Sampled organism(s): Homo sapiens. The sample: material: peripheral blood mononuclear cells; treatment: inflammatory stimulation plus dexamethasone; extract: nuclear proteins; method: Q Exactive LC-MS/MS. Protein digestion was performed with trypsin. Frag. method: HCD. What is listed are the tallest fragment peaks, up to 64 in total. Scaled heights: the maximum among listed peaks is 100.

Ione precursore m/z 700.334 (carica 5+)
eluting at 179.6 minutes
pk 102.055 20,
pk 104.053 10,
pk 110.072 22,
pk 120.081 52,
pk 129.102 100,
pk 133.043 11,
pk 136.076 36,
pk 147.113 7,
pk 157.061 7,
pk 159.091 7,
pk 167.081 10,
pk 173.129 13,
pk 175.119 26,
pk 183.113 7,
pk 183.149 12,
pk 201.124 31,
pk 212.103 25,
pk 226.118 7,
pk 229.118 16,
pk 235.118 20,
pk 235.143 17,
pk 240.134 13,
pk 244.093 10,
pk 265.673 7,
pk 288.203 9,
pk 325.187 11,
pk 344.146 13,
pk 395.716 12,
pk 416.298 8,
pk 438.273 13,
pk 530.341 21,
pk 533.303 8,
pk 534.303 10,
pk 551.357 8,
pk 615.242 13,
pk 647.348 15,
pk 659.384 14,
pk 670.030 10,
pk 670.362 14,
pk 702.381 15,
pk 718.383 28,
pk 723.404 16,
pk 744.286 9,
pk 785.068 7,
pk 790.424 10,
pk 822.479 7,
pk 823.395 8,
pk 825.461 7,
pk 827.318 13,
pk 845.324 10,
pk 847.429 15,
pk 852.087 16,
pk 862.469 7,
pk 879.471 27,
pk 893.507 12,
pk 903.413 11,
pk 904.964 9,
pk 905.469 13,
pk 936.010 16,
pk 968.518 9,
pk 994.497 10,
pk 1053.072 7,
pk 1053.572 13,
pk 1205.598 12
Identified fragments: y1 = 175.119, y2 = 288.203, y3 = 416.298, y4 = 530.341, y4^2+ = 265.673, y5 = 659.384, y6 = 790.424, y6^2+ = 395.716, y15^2+ = 879.471, y16^2+ = 936.010, y17^3+ = 670.030, y18^2+ = 1053.072, y18^3+ = 702.381, y22^3+ = 852.087, b5 = 615.242, b6 = 744.286, b24^3+ = 903.413, b7-H2O = 827.318, internal-VED = 344.146, E immonium = 102.055, M immonium = 104.053, H immonium = 110.072, C(cam) immonium = 133.043, y17^3+ M+1 = 670.362, y18^2+ M+1 = 1053.572
Interpretation: [Gln->pyro-Glu]-QMEKDETVSDC[Carbamidomethyl]SPHIANIGRLVEDMENKIR (confidence 99%)
Modified residues: cyclisation to pyroglutamate on the N-terminus and carbamidomethylation on C11; Chemical formula: C144H237N43O52S3; Theoretical neutral mass: 3496.6385 Da; Share of listed intensity explained: 35%; Protein match: F-actin-capping protein subunit beta (CAPZB, P47756); Residues: 196-225; Species: Homo sapiens; Order taken from the database: Q1-D5, T7-V8, S9-S12, A16-D24